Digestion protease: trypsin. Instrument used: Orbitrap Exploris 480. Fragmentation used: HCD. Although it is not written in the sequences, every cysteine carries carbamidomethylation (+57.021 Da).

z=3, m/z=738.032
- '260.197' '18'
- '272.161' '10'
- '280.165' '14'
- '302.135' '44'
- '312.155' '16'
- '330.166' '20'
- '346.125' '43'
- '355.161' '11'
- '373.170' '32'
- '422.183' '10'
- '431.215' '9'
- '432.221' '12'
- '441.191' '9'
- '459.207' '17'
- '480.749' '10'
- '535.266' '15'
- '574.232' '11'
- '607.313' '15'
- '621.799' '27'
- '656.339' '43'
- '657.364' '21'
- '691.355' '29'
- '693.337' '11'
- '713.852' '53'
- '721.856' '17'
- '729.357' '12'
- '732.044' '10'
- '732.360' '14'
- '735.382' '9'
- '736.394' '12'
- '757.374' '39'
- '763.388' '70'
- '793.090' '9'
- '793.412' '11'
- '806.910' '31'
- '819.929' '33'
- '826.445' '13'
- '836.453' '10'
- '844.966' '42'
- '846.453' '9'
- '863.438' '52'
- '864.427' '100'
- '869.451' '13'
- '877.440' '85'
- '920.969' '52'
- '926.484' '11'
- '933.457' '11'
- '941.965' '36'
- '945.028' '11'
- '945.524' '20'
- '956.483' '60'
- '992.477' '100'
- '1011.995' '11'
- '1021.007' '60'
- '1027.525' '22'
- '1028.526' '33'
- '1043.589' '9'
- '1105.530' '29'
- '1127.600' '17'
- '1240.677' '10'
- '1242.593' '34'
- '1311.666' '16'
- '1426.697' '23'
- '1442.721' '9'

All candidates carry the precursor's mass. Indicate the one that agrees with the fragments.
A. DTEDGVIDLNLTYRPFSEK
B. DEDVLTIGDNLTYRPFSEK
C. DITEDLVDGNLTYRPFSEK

(C)

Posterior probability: 99%
Peak identities: {"y5": 607.31, "y7 +YR": 926.48, "y8 +T": 1027.53, "y11 +GNL": 1311.67, "y11++": 656.34, "y12 +D": 1426.70, "y12++": 713.85, "y13++ +V": 763.39, "y14++ +L": 819.93, "y15++ +D": 877.44, "y16++ +E": 941.97, "y17++ +T": 992.48, "b3 +DIT": 330.17, "b4 +E": 459.21, "b5 +D": 574.23, "y16-NH3++": 933.46, "b3-H2O": 312.16, "b4-H2O": 441.19, "a4": 431.22, "precursor-NH3+++": 732.36, "internal-TED": 346.13}